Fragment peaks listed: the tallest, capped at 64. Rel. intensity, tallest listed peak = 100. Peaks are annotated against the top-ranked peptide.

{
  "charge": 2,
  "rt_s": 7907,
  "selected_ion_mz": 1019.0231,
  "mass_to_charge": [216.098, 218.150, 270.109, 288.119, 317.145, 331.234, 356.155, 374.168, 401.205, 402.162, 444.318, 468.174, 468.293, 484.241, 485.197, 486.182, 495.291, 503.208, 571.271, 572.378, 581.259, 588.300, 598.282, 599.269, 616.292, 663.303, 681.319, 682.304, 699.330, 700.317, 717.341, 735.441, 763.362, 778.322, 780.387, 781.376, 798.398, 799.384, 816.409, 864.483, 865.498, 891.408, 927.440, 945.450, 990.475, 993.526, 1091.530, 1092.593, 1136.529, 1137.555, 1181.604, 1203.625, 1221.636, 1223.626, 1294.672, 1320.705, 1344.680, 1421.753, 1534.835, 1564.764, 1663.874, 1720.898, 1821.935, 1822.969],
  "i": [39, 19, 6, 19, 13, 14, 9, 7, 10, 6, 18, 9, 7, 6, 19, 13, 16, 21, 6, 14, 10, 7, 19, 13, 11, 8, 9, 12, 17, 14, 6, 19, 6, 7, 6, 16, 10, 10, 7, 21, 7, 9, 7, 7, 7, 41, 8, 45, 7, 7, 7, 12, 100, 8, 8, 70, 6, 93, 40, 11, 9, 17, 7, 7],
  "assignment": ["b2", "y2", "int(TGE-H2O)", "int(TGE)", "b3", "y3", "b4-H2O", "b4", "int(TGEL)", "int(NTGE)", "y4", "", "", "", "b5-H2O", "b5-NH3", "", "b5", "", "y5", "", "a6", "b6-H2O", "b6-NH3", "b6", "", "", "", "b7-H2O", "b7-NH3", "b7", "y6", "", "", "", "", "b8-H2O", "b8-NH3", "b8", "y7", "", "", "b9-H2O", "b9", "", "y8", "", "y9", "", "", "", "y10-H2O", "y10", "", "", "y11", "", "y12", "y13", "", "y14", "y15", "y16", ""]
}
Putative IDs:
1. TNTGELTVEVEEYQLLAK (firm)
Molecular formula: C89H145N21O33 | Share of listed intensity explained: 80% | Organism: Aquifex aeolicus | Measured neutral mass: 2036.032 Da | Order not fixed by the main ion series: T1-N2, A17-K18

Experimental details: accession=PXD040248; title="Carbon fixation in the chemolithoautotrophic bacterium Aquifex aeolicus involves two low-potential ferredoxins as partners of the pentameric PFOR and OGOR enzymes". The biological material was derived from Aquifex aeolicus. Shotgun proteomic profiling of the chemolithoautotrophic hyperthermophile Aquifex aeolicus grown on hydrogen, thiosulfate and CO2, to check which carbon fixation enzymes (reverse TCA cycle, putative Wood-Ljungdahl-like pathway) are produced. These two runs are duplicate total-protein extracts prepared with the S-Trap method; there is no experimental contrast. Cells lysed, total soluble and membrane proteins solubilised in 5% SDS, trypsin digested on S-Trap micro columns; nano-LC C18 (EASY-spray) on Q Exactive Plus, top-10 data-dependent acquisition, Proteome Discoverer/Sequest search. The sample: strain: VF5; material: cells; medium: SME mineral medium with thiosulfate under H2/CO2; time: late exponential phase; extract: total protein extract (5% SDS), S-Trap digestion. The digesting enzyme was trypsin. Fragmented using HCD.